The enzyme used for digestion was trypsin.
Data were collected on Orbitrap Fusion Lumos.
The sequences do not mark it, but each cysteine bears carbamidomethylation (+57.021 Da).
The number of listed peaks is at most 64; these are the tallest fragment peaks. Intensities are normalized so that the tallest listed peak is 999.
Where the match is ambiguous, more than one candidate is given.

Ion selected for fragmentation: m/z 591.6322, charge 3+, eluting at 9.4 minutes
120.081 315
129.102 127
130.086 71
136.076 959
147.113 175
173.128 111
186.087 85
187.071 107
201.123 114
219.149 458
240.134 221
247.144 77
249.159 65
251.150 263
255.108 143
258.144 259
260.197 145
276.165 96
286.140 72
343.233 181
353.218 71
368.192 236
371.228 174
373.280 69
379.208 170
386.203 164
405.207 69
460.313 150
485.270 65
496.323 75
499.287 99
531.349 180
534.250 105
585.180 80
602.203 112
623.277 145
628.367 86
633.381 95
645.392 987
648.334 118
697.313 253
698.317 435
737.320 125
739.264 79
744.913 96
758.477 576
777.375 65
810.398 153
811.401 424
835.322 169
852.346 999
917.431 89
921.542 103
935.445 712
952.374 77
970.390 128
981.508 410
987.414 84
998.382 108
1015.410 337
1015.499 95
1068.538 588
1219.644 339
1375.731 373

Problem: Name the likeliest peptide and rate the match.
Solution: LHQEDNDYINASLIK, 99%

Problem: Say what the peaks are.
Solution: 147.113 [y1], 260.197 [y2], 373.280 [y3], 460.313 [y4], 531.349 [y5], 645.392 [y6], 758.477 [y7], 921.542 [y8], 251.150 [b2], 379.208 [b3], 623.277 [b5], 737.320 [b6], 852.346 [b7], 1015.410 [b8], 129.102 [y1-18], 130.086 [y1-17], 628.367 [y6-17], 371.228 [y7-17^2], 835.322 [b7-17], 998.382 [b8-17], 987.414 [a8], 173.128 [SL-28 internal], 186.087 [NA internal], 201.123 [SL internal], 386.203 [INAS internal], 136.076 [imm. Y]